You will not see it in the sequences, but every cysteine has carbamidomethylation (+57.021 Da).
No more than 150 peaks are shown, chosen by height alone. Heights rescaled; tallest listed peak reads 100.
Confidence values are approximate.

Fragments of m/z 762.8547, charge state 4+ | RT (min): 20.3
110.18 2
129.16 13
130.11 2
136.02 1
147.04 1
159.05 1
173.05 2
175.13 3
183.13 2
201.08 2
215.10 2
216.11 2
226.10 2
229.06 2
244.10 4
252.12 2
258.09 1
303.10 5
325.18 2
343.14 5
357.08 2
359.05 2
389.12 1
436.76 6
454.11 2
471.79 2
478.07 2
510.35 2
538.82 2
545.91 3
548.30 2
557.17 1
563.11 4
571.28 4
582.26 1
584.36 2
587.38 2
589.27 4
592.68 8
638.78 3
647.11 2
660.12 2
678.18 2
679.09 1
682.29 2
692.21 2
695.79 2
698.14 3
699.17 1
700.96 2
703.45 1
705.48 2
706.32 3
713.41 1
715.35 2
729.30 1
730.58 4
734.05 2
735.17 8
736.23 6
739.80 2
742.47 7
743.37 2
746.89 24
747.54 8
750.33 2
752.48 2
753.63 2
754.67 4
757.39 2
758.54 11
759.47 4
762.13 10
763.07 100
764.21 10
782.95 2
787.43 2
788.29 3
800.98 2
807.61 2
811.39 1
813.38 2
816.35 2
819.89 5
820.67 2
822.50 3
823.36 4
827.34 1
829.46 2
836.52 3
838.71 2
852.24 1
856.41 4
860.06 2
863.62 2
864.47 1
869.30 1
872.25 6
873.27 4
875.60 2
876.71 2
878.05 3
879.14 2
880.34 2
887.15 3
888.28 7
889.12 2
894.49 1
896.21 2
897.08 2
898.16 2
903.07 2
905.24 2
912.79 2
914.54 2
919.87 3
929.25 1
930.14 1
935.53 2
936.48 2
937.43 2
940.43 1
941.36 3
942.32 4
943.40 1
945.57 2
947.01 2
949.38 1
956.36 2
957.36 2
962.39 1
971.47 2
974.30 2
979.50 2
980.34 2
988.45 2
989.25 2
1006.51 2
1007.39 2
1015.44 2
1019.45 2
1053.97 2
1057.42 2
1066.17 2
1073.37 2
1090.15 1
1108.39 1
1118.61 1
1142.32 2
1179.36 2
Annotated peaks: 175.13 y1 +R | 303.10 y2 +Q | 563.11 y4 +ME | 678.18 y5 +D | 735.17 y6 +G | 872.25 y7 +H | 436.76 y7(2+) | 1019.45 y8 +M[+15.9949] | 510.35 y8(2+) | 589.27 y10(2+) +SA | 638.78 y11(2+) +V | 819.89 y14(2+) +NFT | 888.28 y15(2+) +H | 592.68 y15(3+) | 988.45 y17(2+) +SI | 1053.97 y18(2+) +M | 343.14 b3 +KVD | 584.36 b5 +QL | 813.38 b7 +TQ | 942.32 b8 +E | 471.79 b8(2+) | 836.52 b14(2+) | 1015.44 b18(2+) | 454.11 b4-NH3 | 1006.51 b18-H2O(2+) | 758.54 precursor-H2O(4+) | 873.27 y7 iso1 | 943.40 b8 iso1
Candidate sequences: {"KVDQLTQEMSIHNFTVSAM[+15.9949]HGDMEQR": "99%"}
Modifications: oxidation on M19 | Molecular formula: C126H202N38O44S3 | Calculated monoisotopic mass: 3047.3899 Da | Precursor mass error: -0.1 ppm | Explained intensity: 21% | Cleavages seen: 17 of 25 | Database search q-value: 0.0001 | Order not shown by the fragments: K1-D3, Q4-L5, T6-Q7, S10-I11, N13-F14, S17-A18, M23-E24

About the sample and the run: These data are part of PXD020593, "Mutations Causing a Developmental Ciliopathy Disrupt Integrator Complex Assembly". Organisms in this study: Drosophila melanogaster and Homo sapiens. Cleavage enzyme: trypsin. Instrument: Orbitrap Fusion. Fragment m/z values are accurate only to about 0.5.